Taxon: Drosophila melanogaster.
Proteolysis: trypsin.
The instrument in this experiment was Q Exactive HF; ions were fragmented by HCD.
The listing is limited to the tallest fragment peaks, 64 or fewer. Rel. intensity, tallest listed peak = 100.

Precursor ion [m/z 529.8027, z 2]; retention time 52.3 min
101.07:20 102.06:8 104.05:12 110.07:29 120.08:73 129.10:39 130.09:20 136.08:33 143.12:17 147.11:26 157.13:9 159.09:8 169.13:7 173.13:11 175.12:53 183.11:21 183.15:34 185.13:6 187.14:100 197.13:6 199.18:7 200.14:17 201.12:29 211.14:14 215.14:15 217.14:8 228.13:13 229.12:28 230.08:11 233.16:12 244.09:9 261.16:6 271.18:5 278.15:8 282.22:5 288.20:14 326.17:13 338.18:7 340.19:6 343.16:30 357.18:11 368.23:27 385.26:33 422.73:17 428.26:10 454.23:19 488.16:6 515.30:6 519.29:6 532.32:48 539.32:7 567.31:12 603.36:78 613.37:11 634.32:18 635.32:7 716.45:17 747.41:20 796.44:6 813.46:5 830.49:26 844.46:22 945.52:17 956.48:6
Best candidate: TLPLDQLMK
Reliability: 99%
Molecular formula: C47H83N11O14S
Mass error: +6.3 ppm
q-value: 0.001
Precursor neutral mass: 1057.591 Da
Residues whose order the peaks leave open: T1-L2, Q6-L7
Fragment ions: 101.07 is Imm-Q; 104.05 is Imm-M; 129.10 is y1-H2O; 130.09 is y1-NH3; 147.11 is y1; 187.14 is a2; 197.13 is b2-H2O; 215.14 is b2; 278.15 is y2; 326.17 is internal-PLD; 357.18 is internal-LDQ; 422.73 is y7++; 454.23 is internal-PLDQ; 519.29 is y4; 567.31 is internal-PLDQL; 634.32 is y5; 747.41 is y6; 844.46 is y7